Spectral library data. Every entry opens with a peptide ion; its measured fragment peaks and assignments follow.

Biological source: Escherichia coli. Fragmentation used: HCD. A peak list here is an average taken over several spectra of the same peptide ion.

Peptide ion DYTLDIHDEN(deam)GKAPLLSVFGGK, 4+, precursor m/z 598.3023
169.097	4	?
169.133	7	?
171.113	6	?
173.129	3	?
175.119	15	?
177.102	13	?
183.113	7	?
183.149	22	?
185.165	11	?
186.124	7	y2-H2O
187.108	4	y2-NH3
187.144	27	?
188.071	4	?
191.082	5	?
196.144	10	?
197.129	14	?
199.180	3	?
200.139	34	?
201.124	10	?
203.121	8	?
204.134	7	y2
205.098	9	?
206.081	6	?
211.144	17	?
213.160	4	?
214.155	22	?
215.139	13	?
217.135	13	?
228.134	12	?
233.093	9	?
242.150	6	?
245.130	9	?
251.103	100	a2
251.148	5	?
253.092	4	?
258.090	19	?
261.156	14	y3
279.098	10	b2
282.181	4	internal APL
324.228	5	internal PLL
330.166	11	internal TLD
368.158	4	?
408.225	21	y4
459.277	15	y9(2+)
478.256	24	?
507.293	6	y5
594.326	21	y6
675.330	14	?
695.354	49	?
698.420	44	?
707.410	23	y7
809.906	17	?
820.494	10	y8
835.435	6	y16(2+)
895.469	16	?
914.974	17	?
917.546	28	y9
949.490	4	y18(2+)
955.503	59	?
988.587	7	y10
Conf.: confident, 99%